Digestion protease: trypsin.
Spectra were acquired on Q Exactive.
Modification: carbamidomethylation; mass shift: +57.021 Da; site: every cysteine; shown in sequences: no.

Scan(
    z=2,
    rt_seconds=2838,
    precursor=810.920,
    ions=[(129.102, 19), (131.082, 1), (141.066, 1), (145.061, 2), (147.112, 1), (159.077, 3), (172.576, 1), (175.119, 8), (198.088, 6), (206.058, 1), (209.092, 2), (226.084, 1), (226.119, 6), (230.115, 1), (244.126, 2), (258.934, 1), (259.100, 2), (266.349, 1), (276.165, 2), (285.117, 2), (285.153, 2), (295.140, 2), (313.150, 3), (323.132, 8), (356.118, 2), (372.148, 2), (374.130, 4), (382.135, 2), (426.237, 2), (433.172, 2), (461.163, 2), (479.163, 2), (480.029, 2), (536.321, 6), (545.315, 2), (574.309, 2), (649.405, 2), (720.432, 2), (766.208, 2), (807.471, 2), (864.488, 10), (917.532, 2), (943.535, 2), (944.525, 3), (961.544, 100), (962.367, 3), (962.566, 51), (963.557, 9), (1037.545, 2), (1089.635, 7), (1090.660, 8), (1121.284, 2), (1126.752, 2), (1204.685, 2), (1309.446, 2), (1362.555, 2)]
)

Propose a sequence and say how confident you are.
ASGSNDKPGSALFLTR, 0.99

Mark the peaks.
131.082	a2
141.066	b2-H2O
145.061	internal SG
159.077	b2
175.119	y1
198.088	b3-H2O
276.165	y2
285.117	b4-H2O
313.150	internal PGSA
374.130	internal GSND
426.237	internal PGSAL
536.321	y4
545.315	y10²⁺
649.405	y5
720.432	y6
807.471	y7
864.488	y8
943.535	y9-H2O
944.525	y9-NH3
961.544	y9
1089.635	y10
1204.685	y11

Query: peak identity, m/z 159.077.
The peak at m/z 159.077 belongs to b2, i.e. the first 2 residues (AS), charge 1+.

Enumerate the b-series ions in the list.
b2.

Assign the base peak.
m/z 961.544 is due to y9, that is, the last 9 residues (PGSALFLTR), charge 1+.

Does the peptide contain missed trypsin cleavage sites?
Zero.